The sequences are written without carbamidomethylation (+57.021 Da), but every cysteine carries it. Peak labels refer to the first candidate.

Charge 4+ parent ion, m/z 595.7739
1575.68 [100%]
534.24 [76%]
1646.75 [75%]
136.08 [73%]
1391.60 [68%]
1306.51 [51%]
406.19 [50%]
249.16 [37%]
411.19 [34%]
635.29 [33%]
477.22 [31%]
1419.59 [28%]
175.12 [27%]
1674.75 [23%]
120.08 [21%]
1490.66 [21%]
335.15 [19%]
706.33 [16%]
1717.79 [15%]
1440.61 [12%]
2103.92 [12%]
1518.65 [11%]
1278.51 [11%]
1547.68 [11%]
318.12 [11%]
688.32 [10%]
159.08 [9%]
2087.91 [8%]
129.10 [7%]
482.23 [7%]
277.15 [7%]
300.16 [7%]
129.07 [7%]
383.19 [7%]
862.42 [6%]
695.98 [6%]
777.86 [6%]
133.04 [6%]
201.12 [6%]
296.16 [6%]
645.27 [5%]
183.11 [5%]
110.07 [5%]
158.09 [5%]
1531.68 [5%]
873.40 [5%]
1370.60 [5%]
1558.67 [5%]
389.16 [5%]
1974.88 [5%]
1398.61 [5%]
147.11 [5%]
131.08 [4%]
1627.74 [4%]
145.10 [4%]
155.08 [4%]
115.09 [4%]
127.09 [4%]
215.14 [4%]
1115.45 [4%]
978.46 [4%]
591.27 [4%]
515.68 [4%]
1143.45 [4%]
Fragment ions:
* 120.08 = immonium F
* 129.07 = internal-GA
* 131.08 = internal-TG-CO
* 133.04 = immonium C(cam)
* 136.08 = immonium Y
* 158.09 = y1-NH3
* 159.08 = internal-TG
* 175.12 = y1
* 249.16 = a2
* 277.15 = b2
* 318.12 = y2-NH3
* 335.15 = y2
* 389.16 = y3-NH3
* 406.19 = y3
* 477.22 = y4
* 534.24 = y5
* 591.27 = p-H2O^4
* 635.29 = y6
* 688.32 = y7-H2O
* 706.33 = y7
* 777.86 = y15^2
* 862.42 = y9
* 1278.51 = a10
* 1306.51 = b10
* 1391.60 = a11
* 1419.59 = b11
* 1490.66 = a12
* 1518.65 = b12
* 1547.68 = a13
* 1558.67 = b13-NH3
* 1575.68 = b13
* 1646.75 = a14
* 1674.75 = b14
* 1974.88 = b18
* 2103.92 = y19
Proposed sequence: YIECFIAEQNLVGVATGAACR with a calcium ion in place of two protons (+37.947 Da); the site is not settled
Reliability: 0.90
Neutral mass: 2379.066 Da

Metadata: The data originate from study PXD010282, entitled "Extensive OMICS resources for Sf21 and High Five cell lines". The study's record names Spodoptera frugiperda and Trichoplusia ni. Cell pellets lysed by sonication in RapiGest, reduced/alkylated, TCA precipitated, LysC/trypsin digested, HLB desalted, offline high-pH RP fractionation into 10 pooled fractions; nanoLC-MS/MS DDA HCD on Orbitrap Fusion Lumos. Sample details: strain: Sf21; material: cells; extract: tryptic peptides, high pH reversed-phase prefractionated; method: MaxQuant Andromeda peak list, HCD FTMS. Enzyme: trypsin. Peaks come from MaxQuant's processed lists, in which most multiply charged fragments are given as 1+.